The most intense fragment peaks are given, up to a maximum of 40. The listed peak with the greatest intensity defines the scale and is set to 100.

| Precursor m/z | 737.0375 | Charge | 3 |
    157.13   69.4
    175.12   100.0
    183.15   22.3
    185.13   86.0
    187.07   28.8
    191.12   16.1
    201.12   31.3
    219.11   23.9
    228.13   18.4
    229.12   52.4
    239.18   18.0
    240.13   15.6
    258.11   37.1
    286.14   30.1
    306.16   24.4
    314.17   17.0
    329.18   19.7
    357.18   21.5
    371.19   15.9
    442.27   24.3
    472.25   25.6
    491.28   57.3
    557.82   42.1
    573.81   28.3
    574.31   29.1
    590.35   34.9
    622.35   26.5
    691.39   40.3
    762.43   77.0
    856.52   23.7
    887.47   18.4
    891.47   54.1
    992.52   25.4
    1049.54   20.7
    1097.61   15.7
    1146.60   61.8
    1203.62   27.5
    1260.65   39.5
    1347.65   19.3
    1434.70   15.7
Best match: LAEGVFASSSGGPGTEATVK[Carbamidomethyl]MR (90%)
Mods: carbamidomethylation on K20; Calculated monoisotopic mass: 2208.0845 Da; Precursor error: +2.8 ppm; From protein: Putative Vitamin B12 transporter BtuB (NITMOv2_1830, A0A0K2GBC1); Position in protein: 84-105; Protein's organism: Nitrospira moscoviensis; Residues whose order the peaks leave open: L1-A2, V5-S8
Identified fragments: 175.12 y(1) +R, 306.16 y(2) +M, 491.28 y(3) +K[Carbamidomethyl], 590.35 y(4) +V, 691.39 y(5) +T, 762.43 y(6) +A, 891.47 y(7) +E, 992.52 y(8) +T, 1049.54 y(9) +G, 1146.60 y(10) +P, 573.81 y(10)++, 1203.62 y(11) +G, 1260.65 y(12) +G, 1434.70 y(14) +SS, 185.13 b(2) +LA, 314.17 b(3) +E, 371.19 b(4) +G, 157.13 a(2), 187.07 int EG, 191.12 int FA-CO, 201.12 int TV, 219.11 int FA, 258.11 int AEG, 286.14 int EGV, 357.18 int AEGV, 574.31 y(10)++ isotope

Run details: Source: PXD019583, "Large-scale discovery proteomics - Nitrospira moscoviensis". The origin of the sample is Nitrospira moscoviensis. Protein cleavage by trypsin. Instrument of acquisition: Q Exactive.